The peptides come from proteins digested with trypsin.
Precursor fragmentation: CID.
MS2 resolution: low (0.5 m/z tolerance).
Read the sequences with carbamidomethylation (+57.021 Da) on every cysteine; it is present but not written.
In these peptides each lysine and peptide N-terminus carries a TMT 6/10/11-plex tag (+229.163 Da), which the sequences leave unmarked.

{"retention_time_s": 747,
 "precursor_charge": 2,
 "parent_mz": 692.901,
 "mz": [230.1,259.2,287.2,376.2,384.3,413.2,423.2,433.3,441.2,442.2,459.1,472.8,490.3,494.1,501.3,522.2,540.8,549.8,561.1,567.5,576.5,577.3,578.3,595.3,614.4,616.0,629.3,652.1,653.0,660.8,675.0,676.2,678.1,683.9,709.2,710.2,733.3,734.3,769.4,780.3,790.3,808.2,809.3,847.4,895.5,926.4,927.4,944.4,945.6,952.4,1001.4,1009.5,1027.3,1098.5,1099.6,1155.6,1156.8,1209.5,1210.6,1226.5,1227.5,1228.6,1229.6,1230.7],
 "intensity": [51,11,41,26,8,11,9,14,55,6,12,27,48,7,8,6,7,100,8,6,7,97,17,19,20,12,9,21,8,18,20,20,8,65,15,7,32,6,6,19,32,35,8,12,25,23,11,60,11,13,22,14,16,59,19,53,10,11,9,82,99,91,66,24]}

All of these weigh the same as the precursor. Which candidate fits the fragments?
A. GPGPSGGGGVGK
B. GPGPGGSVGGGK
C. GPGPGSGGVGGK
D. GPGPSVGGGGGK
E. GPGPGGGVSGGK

Pick E, GPGPGGGVSGGK.

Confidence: 0.99
Fragment assignments: 376.2 y1 | 433.3 y2 | 490.3 y3 | 577.3 y4 | 676.2 y5 | 733.3 y6 | 790.3 y7 | 847.4 y8 | 944.4 y9 | 472.8 y9²⁺ | 1001.4 y10 | 501.3 y10²⁺ | 1098.5 y11 | 549.8 y11²⁺ | 287.2 b1 | 384.3 b2 | 441.2 b3 | 595.3 b5 | 652.1 b6 | 709.2 b7 | 808.2 b8 | 895.5 b9 | 952.4 b10 | 1009.5 b11 | 926.4 y9-H2O | 540.8 y11-H2O²⁺ | 423.2 b3-H2O | 259.2 a1 | 413.2 a3 | 683.9 precursor-H2O²⁺ | 442.2 b3 iso1 | 578.3 y4 iso1 | 653.0 b6 iso1 | 710.2 b7 iso1 | 734.3 y6 iso1 | 809.3 b8 iso1 | 927.4 y9-H2O iso1 | 1099.6 y11 iso1